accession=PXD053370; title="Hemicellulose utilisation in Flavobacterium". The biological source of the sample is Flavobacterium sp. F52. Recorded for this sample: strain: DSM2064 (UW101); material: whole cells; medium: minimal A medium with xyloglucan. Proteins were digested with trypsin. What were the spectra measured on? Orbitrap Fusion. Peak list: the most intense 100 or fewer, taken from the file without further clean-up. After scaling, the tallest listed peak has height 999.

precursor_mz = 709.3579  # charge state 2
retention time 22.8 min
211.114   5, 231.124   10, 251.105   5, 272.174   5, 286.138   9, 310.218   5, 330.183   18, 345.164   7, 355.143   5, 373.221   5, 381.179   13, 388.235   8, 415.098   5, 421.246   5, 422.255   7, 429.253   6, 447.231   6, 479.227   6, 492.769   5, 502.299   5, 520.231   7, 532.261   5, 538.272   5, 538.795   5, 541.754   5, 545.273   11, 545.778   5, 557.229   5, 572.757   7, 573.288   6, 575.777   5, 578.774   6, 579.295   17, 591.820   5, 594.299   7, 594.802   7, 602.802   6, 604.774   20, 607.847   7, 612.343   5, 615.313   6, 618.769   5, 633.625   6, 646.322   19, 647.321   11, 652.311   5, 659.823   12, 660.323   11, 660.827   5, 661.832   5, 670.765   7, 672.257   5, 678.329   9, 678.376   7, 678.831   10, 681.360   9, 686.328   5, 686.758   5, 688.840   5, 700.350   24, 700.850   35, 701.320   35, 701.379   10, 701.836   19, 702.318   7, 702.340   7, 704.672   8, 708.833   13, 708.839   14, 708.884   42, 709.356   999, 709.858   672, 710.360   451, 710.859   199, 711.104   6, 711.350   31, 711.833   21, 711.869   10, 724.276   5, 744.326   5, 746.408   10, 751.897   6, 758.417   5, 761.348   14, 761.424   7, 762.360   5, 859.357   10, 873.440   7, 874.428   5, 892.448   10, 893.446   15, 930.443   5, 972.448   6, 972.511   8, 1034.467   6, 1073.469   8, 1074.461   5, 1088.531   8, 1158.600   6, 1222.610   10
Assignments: 388.24 is y3; 646.32 is y5; 761.35 is y6; 381.18 is y6^2+; 1088.53 is y9; 594.30 is y10^2+; 659.82 is y11^2+; 330.18 is b3; 429.25 is b4; 744.33 is y6-NH3; 859.36 is y7-NH3; 972.45 is y8-NH3; 700.35 is precursor-H2O^2+; 700.85 is precursor-NH3^2+; 709.36 is precursor^2+; 594.80 is y10^2+ iso1; 647.32 is y5 iso1; 660.32 is y11^2+ iso1; 660.83 is y11^2+ iso2; 709.86 is precursor^2+ iso1; 710.36 is precursor^2+ iso2; 710.86 is precursor^2+ iso3
Plausible peptides: {"VMVVLDDEEGRR": 0.99}
PTMs: none
Chemical formula: C58H100N18O21S
Precursor error: -1.3 ppm
Backbone bonds with an ion: 7 of 11
Neutral mass: 1416.701 Da
Order not fixed by the main ion series: L5-D6, G10-R12